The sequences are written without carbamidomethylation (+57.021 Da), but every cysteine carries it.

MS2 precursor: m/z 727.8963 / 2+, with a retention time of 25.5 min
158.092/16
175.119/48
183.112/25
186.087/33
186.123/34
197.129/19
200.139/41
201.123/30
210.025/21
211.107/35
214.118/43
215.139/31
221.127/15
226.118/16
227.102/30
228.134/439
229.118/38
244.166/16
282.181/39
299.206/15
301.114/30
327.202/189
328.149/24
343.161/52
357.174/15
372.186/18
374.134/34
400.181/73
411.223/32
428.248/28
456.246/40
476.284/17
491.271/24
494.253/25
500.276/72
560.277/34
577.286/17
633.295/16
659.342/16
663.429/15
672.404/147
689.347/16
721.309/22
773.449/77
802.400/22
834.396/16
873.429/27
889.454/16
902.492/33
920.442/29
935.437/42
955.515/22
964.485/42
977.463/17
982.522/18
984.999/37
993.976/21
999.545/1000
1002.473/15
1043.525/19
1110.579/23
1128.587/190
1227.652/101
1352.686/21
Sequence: INVEPETPVSTLR 99%
Formula: C63H107N17O22
Calculated mass: 1453.7777 Da
Precursor error: +0.3 ppm
Bonds covered: 8 of 12
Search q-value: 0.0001
Precursor neutral mass: 1453.778 Da
Fragment matches: 999.545 y9 | 228.134 b2 | 1128.587 y10 | 327.202 b3 | 672.404 y6 | 1227.652 y11 | 773.449 y7 | 500.276 y9^2 | 343.161 NVE internal | 175.119 y1 | 214.118 NV internal | 200.139 a2 | 456.246 b4 | 229.118 VE internal | 211.107 b2-NH3 | 186.123 NV-CO internal | 902.492 y8 | 215.139 TL internal | 227.102 EP internal | 201.123 VE-CO internal | 428.248 a4 | 328.149 PET internal | 491.271 y9-H2O^2 | 1110.579 y10-H2O | 197.129 PV internal | 982.522 y9-NH3 | 476.284 y4 | 158.092 y1-NH3 | 299.206 a3

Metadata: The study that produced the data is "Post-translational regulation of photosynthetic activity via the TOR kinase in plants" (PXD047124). In terms of species, the sample is from Nicotiana benthamiana. Sample conditions: material: leaf; treatment: biotin labelling; extract: streptavidin enrichment of biotinylated proteins. Protease used: trypsin. Recorded with HCD fragmentation (instrument: Q Exactive).